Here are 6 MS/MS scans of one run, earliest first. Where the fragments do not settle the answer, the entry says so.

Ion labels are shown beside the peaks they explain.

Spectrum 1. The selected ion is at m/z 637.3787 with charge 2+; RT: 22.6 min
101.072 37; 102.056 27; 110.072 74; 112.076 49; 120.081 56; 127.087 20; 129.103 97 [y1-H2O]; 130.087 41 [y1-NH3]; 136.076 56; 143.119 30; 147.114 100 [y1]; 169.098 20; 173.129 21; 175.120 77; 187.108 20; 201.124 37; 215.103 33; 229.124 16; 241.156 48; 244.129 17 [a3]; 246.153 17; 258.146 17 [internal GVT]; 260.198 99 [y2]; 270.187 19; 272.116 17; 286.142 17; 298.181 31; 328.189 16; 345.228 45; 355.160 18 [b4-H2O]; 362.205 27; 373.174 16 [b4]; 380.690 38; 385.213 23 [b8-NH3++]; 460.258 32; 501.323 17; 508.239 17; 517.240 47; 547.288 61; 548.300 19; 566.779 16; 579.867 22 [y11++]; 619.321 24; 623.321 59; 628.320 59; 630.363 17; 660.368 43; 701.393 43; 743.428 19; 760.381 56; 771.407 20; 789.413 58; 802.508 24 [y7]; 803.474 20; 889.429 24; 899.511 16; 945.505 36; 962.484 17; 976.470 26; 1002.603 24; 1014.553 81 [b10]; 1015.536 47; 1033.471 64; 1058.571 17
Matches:
1. DGVTVAK[Dimethyl]SIDLK, probability 80%

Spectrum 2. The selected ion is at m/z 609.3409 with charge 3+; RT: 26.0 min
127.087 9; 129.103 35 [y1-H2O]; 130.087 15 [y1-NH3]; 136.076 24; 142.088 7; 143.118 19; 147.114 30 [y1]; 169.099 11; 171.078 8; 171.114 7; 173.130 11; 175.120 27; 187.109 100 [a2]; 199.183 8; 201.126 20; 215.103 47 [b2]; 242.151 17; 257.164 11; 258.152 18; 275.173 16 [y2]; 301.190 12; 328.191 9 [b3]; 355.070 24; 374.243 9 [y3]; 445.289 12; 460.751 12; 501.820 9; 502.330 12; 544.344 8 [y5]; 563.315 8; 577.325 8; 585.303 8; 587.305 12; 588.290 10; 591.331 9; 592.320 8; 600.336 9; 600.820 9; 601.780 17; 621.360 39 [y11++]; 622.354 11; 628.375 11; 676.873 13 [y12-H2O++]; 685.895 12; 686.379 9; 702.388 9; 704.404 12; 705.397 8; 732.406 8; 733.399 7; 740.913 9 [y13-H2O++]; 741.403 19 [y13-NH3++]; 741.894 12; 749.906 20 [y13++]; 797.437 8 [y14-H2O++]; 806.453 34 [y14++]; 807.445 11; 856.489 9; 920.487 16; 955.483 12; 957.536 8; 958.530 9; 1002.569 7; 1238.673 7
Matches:
1. DVLQEPK[Methyl]TEDIVAVQK, probability 25%
2. DVLQEPKTE[Methyl]DIVAVQK, probability 10%
3. DVLQEPKTED[Methyl]IVAVQK, probability 5%

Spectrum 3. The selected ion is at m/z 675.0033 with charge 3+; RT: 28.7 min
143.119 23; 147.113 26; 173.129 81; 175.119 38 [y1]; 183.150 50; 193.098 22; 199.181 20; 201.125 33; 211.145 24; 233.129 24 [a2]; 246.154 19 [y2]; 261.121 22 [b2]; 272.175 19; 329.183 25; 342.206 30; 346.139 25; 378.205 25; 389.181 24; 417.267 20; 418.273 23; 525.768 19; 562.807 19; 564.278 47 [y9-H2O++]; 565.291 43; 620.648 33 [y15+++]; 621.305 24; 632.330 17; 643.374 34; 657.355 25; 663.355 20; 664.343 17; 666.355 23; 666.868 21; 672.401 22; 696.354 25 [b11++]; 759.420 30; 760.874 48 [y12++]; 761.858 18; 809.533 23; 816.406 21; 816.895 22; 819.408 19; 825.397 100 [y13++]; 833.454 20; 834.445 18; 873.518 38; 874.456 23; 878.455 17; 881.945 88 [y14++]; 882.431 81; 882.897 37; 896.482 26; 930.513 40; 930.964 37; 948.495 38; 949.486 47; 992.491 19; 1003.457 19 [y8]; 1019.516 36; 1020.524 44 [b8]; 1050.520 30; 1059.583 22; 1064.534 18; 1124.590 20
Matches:
1. YPLEEFVK[Methyl]ENQQEEAR, probability 35%

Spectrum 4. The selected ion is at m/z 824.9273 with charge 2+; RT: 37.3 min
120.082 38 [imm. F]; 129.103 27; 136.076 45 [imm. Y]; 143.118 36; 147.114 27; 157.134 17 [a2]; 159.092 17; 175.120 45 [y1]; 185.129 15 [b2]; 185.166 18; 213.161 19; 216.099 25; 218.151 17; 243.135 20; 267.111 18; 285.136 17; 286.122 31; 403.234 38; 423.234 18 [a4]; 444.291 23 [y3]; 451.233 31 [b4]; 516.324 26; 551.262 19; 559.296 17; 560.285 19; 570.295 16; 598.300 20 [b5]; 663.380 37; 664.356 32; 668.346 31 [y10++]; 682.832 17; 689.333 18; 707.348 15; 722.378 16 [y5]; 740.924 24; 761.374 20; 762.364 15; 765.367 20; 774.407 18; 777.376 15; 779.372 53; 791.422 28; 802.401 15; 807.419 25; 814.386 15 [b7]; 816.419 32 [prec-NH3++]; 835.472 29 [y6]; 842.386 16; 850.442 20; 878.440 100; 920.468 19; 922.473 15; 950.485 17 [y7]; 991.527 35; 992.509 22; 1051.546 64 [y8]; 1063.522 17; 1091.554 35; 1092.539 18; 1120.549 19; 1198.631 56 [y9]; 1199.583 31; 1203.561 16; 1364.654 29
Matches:
1. ALEHFTDLYDIK[Formyl]R, probability 90%
Backbone bonds with an ion: 9 of 12

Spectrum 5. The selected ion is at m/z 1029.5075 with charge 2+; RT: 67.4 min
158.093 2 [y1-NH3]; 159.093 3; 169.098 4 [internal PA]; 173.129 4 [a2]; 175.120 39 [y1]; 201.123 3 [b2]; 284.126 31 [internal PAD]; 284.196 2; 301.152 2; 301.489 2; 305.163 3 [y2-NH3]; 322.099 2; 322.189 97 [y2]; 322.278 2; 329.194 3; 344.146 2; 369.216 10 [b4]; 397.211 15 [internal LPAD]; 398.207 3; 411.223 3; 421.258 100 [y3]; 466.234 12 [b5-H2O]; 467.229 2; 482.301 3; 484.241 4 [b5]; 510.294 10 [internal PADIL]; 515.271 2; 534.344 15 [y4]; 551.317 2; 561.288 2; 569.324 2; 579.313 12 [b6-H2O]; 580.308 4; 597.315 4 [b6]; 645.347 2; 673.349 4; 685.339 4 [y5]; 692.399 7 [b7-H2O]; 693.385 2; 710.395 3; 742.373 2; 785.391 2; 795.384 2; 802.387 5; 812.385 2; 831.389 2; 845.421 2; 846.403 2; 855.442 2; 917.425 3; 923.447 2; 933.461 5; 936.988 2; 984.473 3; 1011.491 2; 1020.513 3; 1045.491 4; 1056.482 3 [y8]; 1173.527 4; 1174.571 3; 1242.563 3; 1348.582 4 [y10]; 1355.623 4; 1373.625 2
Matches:
1. SLPADILYEDQQC[Trioxidation]LVFR, probability 90%
Backbone bonds with an ion: 11 of 16

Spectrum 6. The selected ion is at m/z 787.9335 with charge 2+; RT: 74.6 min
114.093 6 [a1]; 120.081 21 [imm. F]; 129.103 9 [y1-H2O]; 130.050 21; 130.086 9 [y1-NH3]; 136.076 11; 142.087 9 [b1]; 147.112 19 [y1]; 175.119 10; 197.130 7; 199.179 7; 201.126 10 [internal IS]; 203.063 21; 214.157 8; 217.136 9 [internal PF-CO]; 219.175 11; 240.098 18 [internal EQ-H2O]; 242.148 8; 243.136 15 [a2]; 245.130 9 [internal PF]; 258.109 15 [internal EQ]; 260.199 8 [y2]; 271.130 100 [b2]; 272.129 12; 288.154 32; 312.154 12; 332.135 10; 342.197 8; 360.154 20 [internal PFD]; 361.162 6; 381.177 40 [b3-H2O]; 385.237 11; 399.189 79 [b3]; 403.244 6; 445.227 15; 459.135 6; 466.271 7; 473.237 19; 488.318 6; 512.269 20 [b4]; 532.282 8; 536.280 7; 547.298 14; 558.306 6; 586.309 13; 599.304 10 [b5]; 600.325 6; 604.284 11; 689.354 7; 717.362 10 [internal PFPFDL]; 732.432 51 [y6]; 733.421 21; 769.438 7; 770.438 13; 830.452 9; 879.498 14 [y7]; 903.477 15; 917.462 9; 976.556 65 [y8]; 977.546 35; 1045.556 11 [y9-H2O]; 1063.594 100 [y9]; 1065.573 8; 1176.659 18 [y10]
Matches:
1. [Formyl]-LEQISPFPFDLIK, probability 85%
Backbone bonds with an ion: 9 of 12

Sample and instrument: This sample is of Homo sapiens origin. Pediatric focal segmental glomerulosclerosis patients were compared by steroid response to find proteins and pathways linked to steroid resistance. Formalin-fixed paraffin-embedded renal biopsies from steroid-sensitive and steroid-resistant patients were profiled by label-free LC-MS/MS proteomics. Conditions of this sample: material: kidney biopsy, formalin-fixed paraffin-embedded; clinical group: focal segmental glomerulosclerosis (children). The protein sample was treated with trypsin for digestion. Peptides were fragmented with HCD and the spectra were recorded on Q Exactive HF.